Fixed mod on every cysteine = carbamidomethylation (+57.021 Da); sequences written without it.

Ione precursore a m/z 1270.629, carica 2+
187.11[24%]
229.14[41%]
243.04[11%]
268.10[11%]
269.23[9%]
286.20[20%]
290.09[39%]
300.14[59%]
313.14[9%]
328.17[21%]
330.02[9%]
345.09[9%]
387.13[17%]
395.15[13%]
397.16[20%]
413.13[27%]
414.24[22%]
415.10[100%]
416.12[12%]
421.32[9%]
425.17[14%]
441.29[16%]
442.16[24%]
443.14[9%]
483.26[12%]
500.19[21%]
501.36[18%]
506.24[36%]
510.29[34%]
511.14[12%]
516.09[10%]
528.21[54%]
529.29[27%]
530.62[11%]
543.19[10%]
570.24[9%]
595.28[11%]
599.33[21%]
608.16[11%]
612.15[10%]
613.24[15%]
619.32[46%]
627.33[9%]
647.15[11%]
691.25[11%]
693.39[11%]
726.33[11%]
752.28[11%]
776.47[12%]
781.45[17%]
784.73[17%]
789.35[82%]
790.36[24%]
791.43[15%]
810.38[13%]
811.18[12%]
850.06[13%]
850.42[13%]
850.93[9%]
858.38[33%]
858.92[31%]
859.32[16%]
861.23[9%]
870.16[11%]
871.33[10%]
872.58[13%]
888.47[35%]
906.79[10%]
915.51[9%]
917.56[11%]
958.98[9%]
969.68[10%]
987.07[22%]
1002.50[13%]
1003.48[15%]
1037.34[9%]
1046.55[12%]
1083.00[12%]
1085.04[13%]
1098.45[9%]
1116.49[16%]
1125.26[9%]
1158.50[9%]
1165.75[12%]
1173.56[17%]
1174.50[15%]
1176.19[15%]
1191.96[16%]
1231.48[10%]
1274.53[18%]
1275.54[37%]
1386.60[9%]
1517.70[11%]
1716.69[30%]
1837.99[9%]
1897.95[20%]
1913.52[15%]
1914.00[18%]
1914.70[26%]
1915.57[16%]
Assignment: DLGELVPTPTNETGNNVGLLTDDR (high)
Formula: C106H174N30O42
Bonds covered: 16 of 23
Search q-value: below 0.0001
Protein match: Peptidase-like (Tery_1892, Q114C6)
Residues: 374-397
Organism: Trichodesmium erythraeum
Neutral mass: 2539.243 Da
Order not shown by the fragments: D1-L2, P7-T8, P9-T10, N11-E12, G18-L19, T21-D22, D23-R24
Explained peaks: 229.14 b2+ | 268.10 b3-H2O+ | 286.20 b3+ | 290.09 y2+ | 387.13 a4+ or y3-H2O+ | 397.16 b4-H2O+ | 415.10 b4+ | 416.12 b4+ iso1 | 500.19 a5+ | 506.24 y4+ | 510.29 b5-H2O+ | 511.14 b5-H2O+ iso1 | 528.21 b5+ | 599.33 a6+ | 619.32 y5+ | 627.33 b6+ | 789.35 y7+ | 790.36 y7+ iso1 | 858.38 y16++ | 888.47 y8+ | 1002.50 y9+ | 1116.49 y10+ | 1173.56 y11+ | 1174.50 y11+ iso1 | 1274.53 y12+ | 1386.60 y13-NH3+ | 1517.70 y14+ | 1914.00 y18+

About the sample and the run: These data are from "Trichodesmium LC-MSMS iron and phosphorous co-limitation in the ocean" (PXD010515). Sample organism: Trichodesmium erythraeum IMS101. The sample: strain: IMS101. Protease: trypsin. Acquisition instrument: Orbitrap Fusion. Fragment tolerance: 0.5 m/z.